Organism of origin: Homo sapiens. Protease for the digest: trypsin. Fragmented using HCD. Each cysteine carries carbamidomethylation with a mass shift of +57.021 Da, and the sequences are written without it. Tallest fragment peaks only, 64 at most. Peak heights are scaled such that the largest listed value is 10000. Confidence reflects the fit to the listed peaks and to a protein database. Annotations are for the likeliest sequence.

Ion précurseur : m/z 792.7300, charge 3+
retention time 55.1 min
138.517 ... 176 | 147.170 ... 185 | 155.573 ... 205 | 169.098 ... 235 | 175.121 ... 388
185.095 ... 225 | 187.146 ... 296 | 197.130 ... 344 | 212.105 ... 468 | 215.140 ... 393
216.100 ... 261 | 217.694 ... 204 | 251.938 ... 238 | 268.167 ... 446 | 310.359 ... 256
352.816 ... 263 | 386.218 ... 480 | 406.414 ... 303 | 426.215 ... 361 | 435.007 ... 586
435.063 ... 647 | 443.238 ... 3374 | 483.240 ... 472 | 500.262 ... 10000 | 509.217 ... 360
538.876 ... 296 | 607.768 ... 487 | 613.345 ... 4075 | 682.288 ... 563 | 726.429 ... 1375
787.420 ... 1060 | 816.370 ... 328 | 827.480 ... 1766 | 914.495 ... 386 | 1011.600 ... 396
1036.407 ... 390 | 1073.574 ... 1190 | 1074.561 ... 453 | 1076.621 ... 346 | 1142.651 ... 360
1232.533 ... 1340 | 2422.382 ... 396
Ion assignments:
ion	m/z
y1	175.121
y3	386.218
y4	443.238
y5	500.262
y6	613.345
y7	726.429
y8	827.480
y10	1011.600
y11	1142.651
b7	787.420
y4-NH3	426.215
y5-NH3	483.240
int LT-CO	187.146
int LT-H2O	197.130
int PN	212.105
int LT	215.140
int SQ	216.100
Assignment: RLEMTGVCASQMALTLLGGPNR selected as M+1 (45%); alternatively RLEMTGVCASQ[+0.9840]MALTLLGGPNR (45%)
A deamidated peptide is hard to tell from a heavier isotope of the unmodified one.
Protein match: Enhancer of mRNA-decapping protein 3 (EDC3, Q96F86) | Location: 304-325 | Neutral mass: 2375.168 Da (M+1 peak)